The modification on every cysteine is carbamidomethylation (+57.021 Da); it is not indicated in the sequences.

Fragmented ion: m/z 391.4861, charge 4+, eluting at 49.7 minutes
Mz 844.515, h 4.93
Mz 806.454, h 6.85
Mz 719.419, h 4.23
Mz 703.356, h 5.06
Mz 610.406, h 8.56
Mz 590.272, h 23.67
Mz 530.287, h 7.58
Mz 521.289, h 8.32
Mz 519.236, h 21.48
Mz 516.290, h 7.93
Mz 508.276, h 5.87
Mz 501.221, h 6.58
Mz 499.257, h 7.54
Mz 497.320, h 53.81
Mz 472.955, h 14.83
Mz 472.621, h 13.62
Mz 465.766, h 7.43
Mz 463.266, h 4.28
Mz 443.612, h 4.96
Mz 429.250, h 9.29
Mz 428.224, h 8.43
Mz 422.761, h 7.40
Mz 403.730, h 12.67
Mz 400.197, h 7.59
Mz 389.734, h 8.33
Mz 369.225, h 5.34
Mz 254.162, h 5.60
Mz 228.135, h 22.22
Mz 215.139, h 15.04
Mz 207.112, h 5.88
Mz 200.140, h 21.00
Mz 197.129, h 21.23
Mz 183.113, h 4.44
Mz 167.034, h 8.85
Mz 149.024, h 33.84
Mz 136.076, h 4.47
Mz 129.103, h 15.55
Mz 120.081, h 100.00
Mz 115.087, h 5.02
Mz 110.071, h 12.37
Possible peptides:
1. FSGSVKLPHIPRPK - fairly confident
PTMs: none
Chemical formula: C73H119N21O17
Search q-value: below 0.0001
Measured neutral mass: 1561.915 Da
Stretches of unproven order: G3-L7, P8-H9, P11-K14
Fragment ions:
Mz 844.515, h 4.93, ann y7
Mz 806.454, h 6.85, ann unassigned
Mz 719.419, h 4.23, ann b7
Mz 703.356, h 5.06, ann unassigned
Mz 610.406, h 8.56, ann y5
Mz 590.272, h 23.67, ann unassigned
Mz 530.287, h 7.58, ann unassigned
Mz 521.289, h 8.32, ann unassigned
Mz 519.236, h 21.48, ann unassigned
Mz 516.290, h 7.93, ann unassigned
Mz 508.276, h 5.87, ann unassigned
Mz 501.221, h 6.58, ann unassigned
Mz 499.257, h 7.54, ann unassigned
Mz 497.320, h 53.81, ann y4
Mz 472.955, h 14.83, ann y13 3+ M+1
Mz 472.621, h 13.62, ann y13 3+
Mz 465.766, h 7.43, ann unassigned
Mz 463.266, h 4.28, ann unassigned
Mz 443.612, h 4.96, ann y12 3+
Mz 429.250, h 9.29, ann unassigned
Mz 428.224, h 8.43, ann unassigned
Mz 422.761, h 7.40, ann y7 2+
Mz 403.730, h 12.67, ann unassigned
Mz 400.197, h 7.59, ann unassigned
Mz 389.734, h 8.33, ann unassigned
Mz 369.225, h 5.34, ann unassigned
Mz 254.162, h 5.60, ann unassigned
Mz 228.135, h 22.22, ann unassigned
Mz 215.139, h 15.04, ann unassigned
Mz 207.112, h 5.88, ann a2
Mz 200.140, h 21.00, ann unassigned
Mz 197.129, h 21.23, ann unassigned
Mz 183.113, h 4.44, ann unassigned
Mz 167.034, h 8.85, ann unassigned
Mz 149.024, h 33.84, ann unassigned
Mz 136.076, h 4.47, ann unassigned
Mz 129.103, h 15.55, ann y1-H2O
Mz 120.081, h 100.00, ann immonium F
Mz 115.087, h 5.02, ann unassigned
Mz 110.071, h 12.37, ann immonium H

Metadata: The sample: material: tempeh; extract: SDS lysate, S-Trap tryptic peptides. Digestion protease: trypsin. Precursors were fragmented using HCD; instrument: Orbitrap Exploris 480.